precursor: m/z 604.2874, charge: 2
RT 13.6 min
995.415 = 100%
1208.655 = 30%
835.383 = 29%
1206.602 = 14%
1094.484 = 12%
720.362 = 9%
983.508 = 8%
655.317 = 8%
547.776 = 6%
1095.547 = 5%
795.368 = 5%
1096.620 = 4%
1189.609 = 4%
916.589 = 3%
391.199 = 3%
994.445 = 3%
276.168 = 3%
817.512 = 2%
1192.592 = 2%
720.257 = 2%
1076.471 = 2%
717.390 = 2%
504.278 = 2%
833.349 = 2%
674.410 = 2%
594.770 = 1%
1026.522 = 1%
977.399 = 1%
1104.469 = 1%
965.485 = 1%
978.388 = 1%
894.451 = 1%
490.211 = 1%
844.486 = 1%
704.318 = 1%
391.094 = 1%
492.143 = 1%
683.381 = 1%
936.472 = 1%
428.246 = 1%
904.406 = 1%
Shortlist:
- IVC[Carbamidomethyl]DN[Deamidated]TLDTR | probable, 95%
Mods: carbamidomethylation on C3 and deamidation on N5
Formula: C48H82N14O20S
Monoisotopic mass: 1206.5551 Da
Cleavages seen: 7 of 9
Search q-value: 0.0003
Observed mass: 1206.560 Da
Assignments: 276.168 y2 | 391.094 int(C[Carbamidomethyl]DN[Deamidated]) | 391.199 y3 | 492.143 int(C[Carbamidomethyl]DN[Deamidated]T) | 504.278 y4 | 720.362 y6 | 835.383 y7 | 977.399 y8-H2O | 978.388 y8-NH3 | 995.415 y8 | 1076.471 y9-H2O | 1094.484 y9

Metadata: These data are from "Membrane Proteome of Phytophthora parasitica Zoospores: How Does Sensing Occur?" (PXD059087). Sample from Phytophthora nicotianae. Sample conditions: material: zoospore flagella membrane fraction; time: zoospore stage; medium: V8 liquid medium, then 2% water agar for 7 days, zoospores released in water; extract: membrane-enriched (Mem-PER), SDS-PAGE gel band in-gel tryptic digest. Digested with trypsin. Measurements were performed with timsTOF Pro as the instrument.